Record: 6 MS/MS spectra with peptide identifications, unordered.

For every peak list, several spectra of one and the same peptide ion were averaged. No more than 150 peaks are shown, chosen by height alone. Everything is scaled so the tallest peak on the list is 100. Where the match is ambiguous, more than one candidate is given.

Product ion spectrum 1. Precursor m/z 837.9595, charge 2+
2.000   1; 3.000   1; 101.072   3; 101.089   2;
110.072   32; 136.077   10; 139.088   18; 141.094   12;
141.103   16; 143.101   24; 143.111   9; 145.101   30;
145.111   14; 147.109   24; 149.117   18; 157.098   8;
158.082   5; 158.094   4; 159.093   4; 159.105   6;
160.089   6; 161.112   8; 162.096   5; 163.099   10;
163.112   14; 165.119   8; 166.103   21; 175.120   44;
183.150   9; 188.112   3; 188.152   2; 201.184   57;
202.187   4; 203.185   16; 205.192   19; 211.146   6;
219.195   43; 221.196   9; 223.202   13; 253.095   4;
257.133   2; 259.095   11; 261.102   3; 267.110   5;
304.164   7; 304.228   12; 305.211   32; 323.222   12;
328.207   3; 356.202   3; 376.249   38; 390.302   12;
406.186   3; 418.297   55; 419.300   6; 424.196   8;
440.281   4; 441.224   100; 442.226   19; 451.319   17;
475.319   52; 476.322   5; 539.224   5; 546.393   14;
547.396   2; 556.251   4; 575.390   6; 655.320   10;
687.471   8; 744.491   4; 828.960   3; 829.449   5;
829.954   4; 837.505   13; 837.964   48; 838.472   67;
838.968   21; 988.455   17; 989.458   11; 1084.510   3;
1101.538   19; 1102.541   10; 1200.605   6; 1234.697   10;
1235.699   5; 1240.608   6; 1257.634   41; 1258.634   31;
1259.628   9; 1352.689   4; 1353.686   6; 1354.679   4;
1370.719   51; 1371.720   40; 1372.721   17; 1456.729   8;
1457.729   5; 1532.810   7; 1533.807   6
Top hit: (+304.21)-LGVLGFEVDHER
Certainty: 0.99
Other contenders: none close
Matched peaks: 175.120 [y1]; 304.164 [y2]; 441.224 [y3]; 556.251 [y4]; 655.320 [y5]; 988.455 [y8]; 1101.538 [y9]; 1200.605 [y10]; 1257.634 [y11]; 418.297 [b1]; 475.319 [b2]; 687.471 [b4]; 744.491 [b5]; 1234.697 [b9]; 158.094 [y1-NH3]; 424.196 [y3-NH3]; 539.224 [y4-NH3]; 1084.510 [y9-NH3]; 1240.608 [y11-NH3]; 390.302 [a1]; 546.393 [a3]; 828.960 [precursor-H2O²⁺]; 829.449 [precursor-NH3²⁺]; 837.964 [precursor²⁺]; 157.098 [internal-GV]; 253.095 [internal-DH]; 267.110 [internal-HE]; 110.072 [imm. H]; 305.211 [tag ion]; 419.300 [b1+i]; 442.226 [y3+i]; 476.322 [b2+i]; 547.396 [a3+i]; 829.954 [precursor-NH3²⁺+i]; 838.472 [precursor²⁺+i]; 838.968 [precursor²⁺+2i]; 989.458 [y8+i]; 1102.541 [y9+i]; 1235.699 [b9+i]; 1258.634 [y11+i]; 1259.628 [y11+2i]

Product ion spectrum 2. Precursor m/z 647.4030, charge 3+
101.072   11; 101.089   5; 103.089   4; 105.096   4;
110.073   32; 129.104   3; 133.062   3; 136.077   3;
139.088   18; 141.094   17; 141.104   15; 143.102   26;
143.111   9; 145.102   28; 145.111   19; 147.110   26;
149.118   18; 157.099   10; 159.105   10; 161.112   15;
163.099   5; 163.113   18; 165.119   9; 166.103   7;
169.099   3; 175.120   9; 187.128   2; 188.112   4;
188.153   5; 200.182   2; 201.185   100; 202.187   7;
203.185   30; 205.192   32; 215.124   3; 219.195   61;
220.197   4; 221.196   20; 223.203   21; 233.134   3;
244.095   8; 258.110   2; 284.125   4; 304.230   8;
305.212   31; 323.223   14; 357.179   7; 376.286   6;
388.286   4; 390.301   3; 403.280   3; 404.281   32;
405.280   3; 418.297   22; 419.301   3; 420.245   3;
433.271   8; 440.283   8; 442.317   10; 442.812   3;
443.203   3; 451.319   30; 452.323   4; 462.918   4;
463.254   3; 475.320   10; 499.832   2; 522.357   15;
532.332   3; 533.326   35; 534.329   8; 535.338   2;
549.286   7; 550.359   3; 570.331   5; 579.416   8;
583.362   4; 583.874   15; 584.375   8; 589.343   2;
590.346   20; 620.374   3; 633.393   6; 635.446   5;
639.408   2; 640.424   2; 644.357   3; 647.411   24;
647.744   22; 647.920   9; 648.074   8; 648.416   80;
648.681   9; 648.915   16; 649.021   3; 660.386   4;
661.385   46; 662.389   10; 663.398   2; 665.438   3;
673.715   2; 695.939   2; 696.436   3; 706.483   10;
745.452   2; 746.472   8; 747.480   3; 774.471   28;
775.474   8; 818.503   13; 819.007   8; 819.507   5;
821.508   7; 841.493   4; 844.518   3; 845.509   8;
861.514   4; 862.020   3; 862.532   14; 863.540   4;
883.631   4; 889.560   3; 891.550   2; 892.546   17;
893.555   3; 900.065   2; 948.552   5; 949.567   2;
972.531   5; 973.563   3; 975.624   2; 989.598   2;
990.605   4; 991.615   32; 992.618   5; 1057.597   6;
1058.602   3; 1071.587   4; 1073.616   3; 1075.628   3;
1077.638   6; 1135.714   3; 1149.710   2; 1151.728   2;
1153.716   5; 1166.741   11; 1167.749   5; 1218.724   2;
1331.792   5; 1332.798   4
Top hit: (+304.21)-LDQLPADK(+304.21)K(+304.21)
Certainty: 0.99
Other contenders: none close
Matched peaks: 451.319 [y1]; 883.631 [y2]; 442.317 [y2²⁺]; 499.832 [y3²⁺]; 1166.741 [y5]; 583.874 [y5²⁺]; 640.424 [y6²⁺]; 418.297 [b1]; 533.326 [b2]; 661.385 [b3]; 774.471 [b4]; 1057.597 [b7]; 745.452 [b8²⁺]; 1149.710 [y5-NH3]; 695.939 [y7-NH3²⁺]; 644.357 [b3-NH3]; 390.301 [a1]; 633.393 [a3]; 746.472 [a4]; 647.411 [precursor³⁺]; 101.072 [imm. Q]; 305.212 [tag ion]; 419.301 [b1+i]; 442.812 [y2²⁺+i]; 452.323 [y1+i]; 534.329 [b2+i]; 535.338 [b2+2i]; 584.375 [y5²⁺+i]; 647.744 [precursor³⁺+i]; 648.074 [precursor³⁺+2i]; 662.389 [b3+i]; 663.398 [b3+2i]; 696.436 [y7-NH3²⁺+i]; 747.480 [a4+i]; 775.474 [b4+i]; 1058.602 [b7+i]; 1167.749 [y5+i]

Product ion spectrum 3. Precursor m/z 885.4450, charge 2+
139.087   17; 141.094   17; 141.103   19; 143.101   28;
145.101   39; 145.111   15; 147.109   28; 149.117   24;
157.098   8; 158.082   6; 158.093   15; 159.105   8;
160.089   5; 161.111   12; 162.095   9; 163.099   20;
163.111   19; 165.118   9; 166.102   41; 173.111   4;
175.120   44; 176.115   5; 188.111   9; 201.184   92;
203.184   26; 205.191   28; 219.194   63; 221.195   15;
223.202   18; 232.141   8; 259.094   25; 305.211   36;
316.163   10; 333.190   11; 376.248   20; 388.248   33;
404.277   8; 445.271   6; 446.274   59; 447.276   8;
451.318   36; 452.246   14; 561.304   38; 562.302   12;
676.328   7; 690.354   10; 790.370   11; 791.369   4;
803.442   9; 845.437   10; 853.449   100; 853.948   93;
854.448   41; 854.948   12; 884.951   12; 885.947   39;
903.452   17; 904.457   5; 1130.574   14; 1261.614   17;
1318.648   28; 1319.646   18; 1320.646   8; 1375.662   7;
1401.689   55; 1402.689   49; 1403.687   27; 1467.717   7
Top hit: (+304.21)-M(+15.99)GMNIINDDITGR
Certainty: 0.99
Other contenders: none close
Matched peaks: 175.120 [y1]; 232.141 [y2]; 333.190 [y3]; 446.274 [y4]; 561.304 [y5]; 676.328 [y6]; 790.370 [y7]; 903.452 [y8]; 1130.574 [y10]; 1261.614 [y11]; 1318.648 [y12]; 452.246 [b1]; 158.093 [y1-NH3]; 316.163 [y3-NH3]; 445.271 [b2-CH4SO]; 690.354 [b4-CH4SO]; 803.442 [b5-CH4SO]; 853.449 [precursor-CH4SO²⁺]; 305.211 [tag ion]; 447.276 [y4+i]; 562.302 [y5+i]; 791.369 [y7+i]; 853.948 [precursor-CH4SO²⁺+i]; 854.448 [precursor-CH4SO²⁺+2i]; 854.948 [precursor-CH4SO²⁺+3i]; 904.457 [y8+i]; 1319.646 [y12+i]; 1320.646 [y12+2i]

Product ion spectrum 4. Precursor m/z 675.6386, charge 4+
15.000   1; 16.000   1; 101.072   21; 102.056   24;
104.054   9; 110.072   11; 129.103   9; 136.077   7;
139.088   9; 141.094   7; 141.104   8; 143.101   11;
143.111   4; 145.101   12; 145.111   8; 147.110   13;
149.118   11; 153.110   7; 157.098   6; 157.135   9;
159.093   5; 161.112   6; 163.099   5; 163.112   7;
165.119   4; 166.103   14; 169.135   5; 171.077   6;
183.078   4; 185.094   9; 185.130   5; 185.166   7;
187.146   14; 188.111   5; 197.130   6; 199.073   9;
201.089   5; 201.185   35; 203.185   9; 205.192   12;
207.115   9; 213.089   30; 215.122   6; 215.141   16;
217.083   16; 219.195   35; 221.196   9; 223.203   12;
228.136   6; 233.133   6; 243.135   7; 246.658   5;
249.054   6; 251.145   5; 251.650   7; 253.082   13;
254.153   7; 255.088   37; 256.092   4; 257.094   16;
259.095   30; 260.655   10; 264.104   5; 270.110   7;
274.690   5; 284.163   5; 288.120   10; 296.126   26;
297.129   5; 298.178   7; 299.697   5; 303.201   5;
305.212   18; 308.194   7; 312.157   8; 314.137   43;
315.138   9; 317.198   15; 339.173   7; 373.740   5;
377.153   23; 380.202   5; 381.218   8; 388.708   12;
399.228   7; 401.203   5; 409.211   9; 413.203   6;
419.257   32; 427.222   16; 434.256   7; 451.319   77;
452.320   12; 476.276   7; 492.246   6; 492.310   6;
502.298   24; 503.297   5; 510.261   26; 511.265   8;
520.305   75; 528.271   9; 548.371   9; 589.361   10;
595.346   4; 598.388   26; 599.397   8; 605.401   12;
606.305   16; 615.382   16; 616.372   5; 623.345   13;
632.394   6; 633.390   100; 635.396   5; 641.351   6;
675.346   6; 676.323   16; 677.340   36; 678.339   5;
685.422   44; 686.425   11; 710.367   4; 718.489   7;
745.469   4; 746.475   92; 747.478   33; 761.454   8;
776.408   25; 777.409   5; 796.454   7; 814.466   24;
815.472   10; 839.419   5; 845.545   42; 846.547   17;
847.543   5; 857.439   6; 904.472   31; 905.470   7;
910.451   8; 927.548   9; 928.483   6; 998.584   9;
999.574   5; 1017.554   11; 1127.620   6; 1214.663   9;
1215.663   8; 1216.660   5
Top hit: (+304.21)-NTLIVPDTLTLSEALESFK(+304.21)
Certainty: 0.99
Other contenders: none close
Matched peaks: 451.319 [y1]; 598.388 [y2]; 299.697 [y2²⁺]; 685.422 [y3]; 814.466 [y4]; 927.548 [y5]; 998.584 [y6]; 1127.620 [y7]; 1214.663 [y8]; 419.257 [b1]; 520.305 [b2]; 633.390 [b3]; 746.475 [b4]; 845.545 [b5]; 796.454 [y4-H2O]; 502.298 [b2-H2O]; 615.382 [b3-H2O]; 492.310 [a2]; 605.401 [a3]; 718.489 [a4]; 270.110 [internal-SEA-H2O]; 288.120 [internal-SEA]; 296.126 [internal-PDT-H2O]; 312.157 [internal-VPD]; 314.137 [internal-PDT]; 401.203 [internal-LSEA]; 413.203 [internal-VPDT]; 427.222 [internal-PDTL]; 528.271 [internal-PDTLT]; 641.351 [internal-PDTLTL]; 102.056 [imm. E]; 305.212 [tag ion]; 297.129 [internal-PDT-H2O+i]; 315.138 [internal-PDT+i]; 452.320 [y1+i]; 503.297 [b2-H2O+i]; 599.397 [y2+i]; 686.425 [y3+i]; 747.478 [b4+i]; 815.472 [y4+i]; 846.547 [b5+i]; 847.543 [b5+2i]; 999.574 [y6+i]; 1215.663 [y8+i]; 1216.660 [y8+2i]

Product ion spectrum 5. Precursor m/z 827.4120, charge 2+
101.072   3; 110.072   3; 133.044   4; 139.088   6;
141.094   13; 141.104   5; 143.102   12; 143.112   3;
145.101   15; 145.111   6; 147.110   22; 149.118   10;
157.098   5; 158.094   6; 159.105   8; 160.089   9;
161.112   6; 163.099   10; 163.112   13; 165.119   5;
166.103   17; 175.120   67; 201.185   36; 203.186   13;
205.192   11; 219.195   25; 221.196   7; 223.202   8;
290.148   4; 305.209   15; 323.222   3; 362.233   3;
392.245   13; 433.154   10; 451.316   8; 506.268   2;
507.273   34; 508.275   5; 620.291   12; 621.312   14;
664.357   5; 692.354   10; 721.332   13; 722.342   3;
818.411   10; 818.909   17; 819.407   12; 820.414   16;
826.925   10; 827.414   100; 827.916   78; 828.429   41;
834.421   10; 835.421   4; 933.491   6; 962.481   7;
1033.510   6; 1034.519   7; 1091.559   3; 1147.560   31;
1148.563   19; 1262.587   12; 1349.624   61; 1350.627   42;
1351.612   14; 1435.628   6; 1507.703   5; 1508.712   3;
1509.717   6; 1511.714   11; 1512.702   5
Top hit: (+304.21)-SDNAQLTGLC(+57.02)DR
Certainty: 0.99
Other contenders: none close
Matched peaks: 175.120 [y1]; 290.148 [y2]; 620.291 [y5]; 721.332 [y6]; 834.421 [y7]; 962.481 [y8]; 1033.510 [y9]; 1147.560 [y10]; 1262.587 [y11]; 392.245 [b1]; 507.273 [b2]; 621.312 [b3]; 692.354 [b4]; 820.414 [b5]; 933.491 [b6]; 1034.519 [b7]; 1091.559 [b8]; 158.094 [y1-NH3]; 433.154 [y3-NH3]; 664.357 [a4]; 818.411 [precursor-H2O²⁺]; 818.909 [precursor-NH3²⁺]; 827.414 [precursor²⁺]; 101.072 [imm. Q]; 133.044 [imm. C(cam)]; 305.209 [tag ion]; 508.275 [b2+i]; 722.342 [y6+i]; 819.407 [precursor-NH3²⁺+i]; 827.916 [precursor²⁺+i]; 828.429 [precursor²⁺+2i]; 835.421 [y7+i]; 1148.563 [y10+i]

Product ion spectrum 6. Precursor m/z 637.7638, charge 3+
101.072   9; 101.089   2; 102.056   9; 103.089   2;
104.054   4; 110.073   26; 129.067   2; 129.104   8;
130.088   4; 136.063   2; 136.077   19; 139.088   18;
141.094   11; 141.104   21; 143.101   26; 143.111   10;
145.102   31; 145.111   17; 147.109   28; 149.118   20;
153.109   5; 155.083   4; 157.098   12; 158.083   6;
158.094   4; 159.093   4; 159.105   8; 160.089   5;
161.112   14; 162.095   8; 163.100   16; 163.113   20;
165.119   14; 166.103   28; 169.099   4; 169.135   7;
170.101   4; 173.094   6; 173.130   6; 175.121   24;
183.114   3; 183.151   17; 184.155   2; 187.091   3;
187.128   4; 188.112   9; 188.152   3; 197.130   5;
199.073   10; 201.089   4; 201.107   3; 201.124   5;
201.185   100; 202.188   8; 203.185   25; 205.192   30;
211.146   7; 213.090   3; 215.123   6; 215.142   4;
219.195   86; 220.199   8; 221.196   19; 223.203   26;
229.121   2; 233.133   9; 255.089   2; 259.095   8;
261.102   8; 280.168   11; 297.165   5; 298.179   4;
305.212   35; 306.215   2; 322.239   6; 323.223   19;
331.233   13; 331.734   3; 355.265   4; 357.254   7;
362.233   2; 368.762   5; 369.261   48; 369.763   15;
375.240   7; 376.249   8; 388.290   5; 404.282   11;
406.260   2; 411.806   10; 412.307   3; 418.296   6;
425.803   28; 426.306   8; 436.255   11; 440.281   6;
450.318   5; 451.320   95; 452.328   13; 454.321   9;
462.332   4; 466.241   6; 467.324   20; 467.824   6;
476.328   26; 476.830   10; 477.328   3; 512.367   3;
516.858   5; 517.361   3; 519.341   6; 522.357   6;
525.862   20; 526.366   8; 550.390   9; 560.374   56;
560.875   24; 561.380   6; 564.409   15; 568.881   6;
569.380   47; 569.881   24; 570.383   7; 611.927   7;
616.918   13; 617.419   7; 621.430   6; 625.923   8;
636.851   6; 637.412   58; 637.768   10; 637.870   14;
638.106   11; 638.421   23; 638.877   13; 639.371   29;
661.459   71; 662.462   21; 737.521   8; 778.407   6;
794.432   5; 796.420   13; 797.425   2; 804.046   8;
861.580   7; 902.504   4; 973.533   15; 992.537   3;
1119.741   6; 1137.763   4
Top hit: (+304.21)-K(+304.21)ITVSIPLK(+304.21)
Certainty: 0.99
Other contenders: none close
Matched peaks: 451.320 [y1]; 564.409 [y2]; 661.459 [y3]; 331.233 [y3²⁺]; 861.580 [y5]; 737.521 [b1]; 369.261 [b1²⁺]; 425.803 [b2²⁺]; 476.328 [b3²⁺]; 525.862 [b4²⁺]; 1137.763 [b5]; 569.380 [b5²⁺]; 625.923 [b6²⁺]; 467.324 [b3-H2O²⁺]; 516.858 [b4-H2O²⁺]; 1119.741 [b5-H2O]; 560.374 [b5-H2O²⁺]; 616.918 [b6-H2O²⁺]; 637.768 [precursor³⁺]; 280.168 [internal-SIP-H2O]; 298.179 [internal-SIP]; 305.212 [tag ion]; 306.215 [tag ion+i]; 331.734 [y3²⁺+i]; 369.763 [b1²⁺+i]; 426.306 [b2²⁺+i]; 452.328 [y1+i]; 467.824 [b3-H2O²⁺+i]; 476.830 [b3²⁺+i]; 477.328 [b3²⁺+2i]; 517.361 [b4-H2O²⁺+i]; 526.366 [b4²⁺+i]; 560.875 [b5-H2O²⁺+i]; 561.380 [b5-H2O²⁺+2i]; 569.881 [b5²⁺+i]; 570.383 [b5²⁺+2i]; 617.419 [b6-H2O²⁺+i]; 638.106 [precursor³⁺+i]; 662.462 [y3+i]

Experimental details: The sample originates from Escherichia coli. Fragmentation technique: HCD.